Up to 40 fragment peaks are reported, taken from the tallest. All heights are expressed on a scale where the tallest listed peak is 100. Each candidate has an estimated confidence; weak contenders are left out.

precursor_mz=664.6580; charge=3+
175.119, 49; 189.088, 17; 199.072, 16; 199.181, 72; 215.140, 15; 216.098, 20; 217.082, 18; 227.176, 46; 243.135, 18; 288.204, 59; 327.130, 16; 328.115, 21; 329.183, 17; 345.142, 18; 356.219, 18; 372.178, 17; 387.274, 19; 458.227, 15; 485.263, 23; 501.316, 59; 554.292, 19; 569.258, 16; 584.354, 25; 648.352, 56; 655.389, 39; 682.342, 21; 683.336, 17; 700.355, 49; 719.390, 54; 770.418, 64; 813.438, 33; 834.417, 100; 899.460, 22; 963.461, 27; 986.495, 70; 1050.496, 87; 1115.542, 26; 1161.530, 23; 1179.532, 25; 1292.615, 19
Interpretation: LLEESQLESEDAM[+15.9949]NVLR
Probability: 0.99
Modifications: oxidation on M13; Elemental formula: C82H138N22O33S; Calculated mass: 1990.9517 Da; Precursor error: +0.2 ppm; Intensity explained: 95%; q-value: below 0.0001; Source protein: Paramyosin (unc-15, P10567); Protein positions: 104-120; Observed mass: 1990.952 Da; Order not shown by the fragments: S5-Q6
Fragment matches:
175.119, 49 y1; 189.088, 17 internal ES-CO; 199.072, 16 internal ES-H2O; 199.181, 72 a2; 215.140, 15 internal LE-CO; 216.098, 20 internal SQ; 217.082, 18 internal ES; 227.176, 46 b2; 243.135, 18 internal LE; 288.204, 59 y2; 327.130, 16 internal ESQ-H2O; 328.115, 21 n/a; 329.183, 17 internal SQL; 345.142, 18 internal ESQ; 356.219, 18 b3; 372.178, 17 internal LEE; 387.274, 19 y3; 458.227, 15 internal ESQL; 485.263, 23 b4; 501.316, 59 y4; 554.292, 19 n/a; 569.258, 16 n/a; 584.354, 25 y5-CH4SO; 648.352, 56 y5; 655.389, 39 y6-CH4SO; 682.342, 21 b6-H2O; 683.336, 17 n/a; 700.355, 49 b6; 719.390, 54 y6; 770.418, 64 y7-CH4SO; 813.438, 33 b7; 834.417, 100 y7; 899.460, 22 y8-CH4SO; 963.461, 27 y8; 986.495, 70 y9-CH4SO; 1050.496, 87 y9; 1115.542, 26 y10-CH4SO; 1161.530, 23 y10-H2O; 1179.532, 25 y10; 1292.615, 19 y11

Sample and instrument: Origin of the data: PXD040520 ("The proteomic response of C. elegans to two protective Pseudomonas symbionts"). Material from Caenorhabditis elegans was analysed. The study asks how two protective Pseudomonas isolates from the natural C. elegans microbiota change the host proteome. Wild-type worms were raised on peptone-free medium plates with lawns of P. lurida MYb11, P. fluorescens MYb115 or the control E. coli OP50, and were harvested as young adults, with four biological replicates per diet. Experimental condition: material: whole body; genotype: wild type; treatment: Escherichia coli OP50 (control); time: 12 h post L4 (young adult); medium: peptone-free medium plates. Proteolytic enzyme: trypsin. Acquisition details: instrument Orbitrap Fusion Lumos, fragmentation HCD.